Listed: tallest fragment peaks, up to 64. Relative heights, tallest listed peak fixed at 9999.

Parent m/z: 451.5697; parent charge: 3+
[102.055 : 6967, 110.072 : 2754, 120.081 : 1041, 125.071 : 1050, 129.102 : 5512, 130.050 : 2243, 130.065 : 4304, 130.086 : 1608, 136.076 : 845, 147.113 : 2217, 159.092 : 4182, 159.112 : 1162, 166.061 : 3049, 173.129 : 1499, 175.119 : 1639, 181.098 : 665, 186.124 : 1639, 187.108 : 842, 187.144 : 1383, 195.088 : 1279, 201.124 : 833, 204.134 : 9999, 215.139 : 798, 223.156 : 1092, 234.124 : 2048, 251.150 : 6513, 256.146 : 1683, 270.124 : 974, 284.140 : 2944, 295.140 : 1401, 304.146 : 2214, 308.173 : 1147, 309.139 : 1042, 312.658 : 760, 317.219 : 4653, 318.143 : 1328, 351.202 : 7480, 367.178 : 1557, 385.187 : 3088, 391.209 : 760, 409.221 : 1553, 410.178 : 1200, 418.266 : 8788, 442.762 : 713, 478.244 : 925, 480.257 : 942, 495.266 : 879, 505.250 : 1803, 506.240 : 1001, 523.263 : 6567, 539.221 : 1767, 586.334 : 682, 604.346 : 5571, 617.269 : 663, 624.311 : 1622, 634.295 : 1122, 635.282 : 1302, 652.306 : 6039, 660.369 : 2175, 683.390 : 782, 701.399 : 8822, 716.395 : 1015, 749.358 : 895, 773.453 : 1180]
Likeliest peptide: IHGTNEPWTIGK, 99%
PTMs: none | Molecular formula: C61H93N17O18 | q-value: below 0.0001 | Precursor neutral mass: 1351.687 Da | Residues the ladder does not order: I1-H2
Explained peaks: 204.134 y2 | 701.399 y6 | 418.266 y4 | 351.202 y6++ | 102.055 E immonium | 523.263 b5 | 251.150 b2 | 652.306 b6 | 604.346 y5 | 129.102 y1-H2O | 317.219 y3 | 159.092 W immonium | 385.187 internal-PWT | 284.140 internal-PW | 110.072 H immonium | 147.113 y1 | 505.250 b5-H2O | 256.146 internal-PW-CO | 186.124 y2-H2O | 624.311 a6 | 130.086 y1-NH3 | 367.178 internal-PWT-H2O | 409.221 b4 | 187.144 internal-TI-CO | 318.143 b6-NH3++ | 635.282 b6-NH3 | 195.088 internal-HG | 410.178 internal-HGTN | 159.112 y3++ | 308.173 b3 | 634.295 b6-H2O | 223.156 a2 | 506.240 b5-NH3 | 749.358 b7 | 495.266 a5 | 187.108 y2-NH3 | 201.124 y4-NH3++ | 215.139 internal-TI | 683.390 y6-H2O | 391.209 b4-H2O | 586.334 y5-H2O

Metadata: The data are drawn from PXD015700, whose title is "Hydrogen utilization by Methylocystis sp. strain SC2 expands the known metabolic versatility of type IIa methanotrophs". Sample source (organism): Methylocystis hydrogenophila. Sample conditions: strain: SC2; material: cells. Digested with trypsin. MS/MS acquired on Q Exactive.